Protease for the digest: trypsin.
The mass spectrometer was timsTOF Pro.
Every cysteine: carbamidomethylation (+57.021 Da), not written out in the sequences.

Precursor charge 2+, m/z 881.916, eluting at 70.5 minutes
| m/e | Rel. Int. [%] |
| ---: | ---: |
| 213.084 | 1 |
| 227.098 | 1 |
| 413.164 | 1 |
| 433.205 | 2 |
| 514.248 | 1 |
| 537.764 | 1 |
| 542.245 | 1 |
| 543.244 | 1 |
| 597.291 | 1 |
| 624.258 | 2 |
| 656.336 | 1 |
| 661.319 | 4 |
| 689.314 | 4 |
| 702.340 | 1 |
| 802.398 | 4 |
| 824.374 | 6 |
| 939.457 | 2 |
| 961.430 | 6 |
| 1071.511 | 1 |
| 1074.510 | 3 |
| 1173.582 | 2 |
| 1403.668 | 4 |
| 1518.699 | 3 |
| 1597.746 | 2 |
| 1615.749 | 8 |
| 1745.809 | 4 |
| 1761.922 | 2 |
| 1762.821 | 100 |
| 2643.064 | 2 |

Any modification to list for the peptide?
None.

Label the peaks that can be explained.
y5 = 624.258, y7 = 824.374, y8 = 961.430, y9 = 1074.510, y9^2+ = 537.764, y10 = 1173.582, y12 = 1403.668, y12^2+ = 702.340, y13 = 1518.699, y14 = 1615.749, b6 = 689.314, b7 = 802.398, b8 = 939.457, y14-H2O = 1597.746, a6 = 661.319, p = 1762.821, int PDTEV = 542.245

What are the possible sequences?
FPDTEVLHSLSCMAR
Reliability: 99%
Competing matches: none

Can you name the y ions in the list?
y5, y7, y8, y9, y10, y12, y13 and y14.

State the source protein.
Biotinidase (btd, A0A8C2D2F9, Cyprinus carpio), residues 130 to 144 (other genes whose proteins hold it: 2).

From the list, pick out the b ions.
b6, b7 and b8.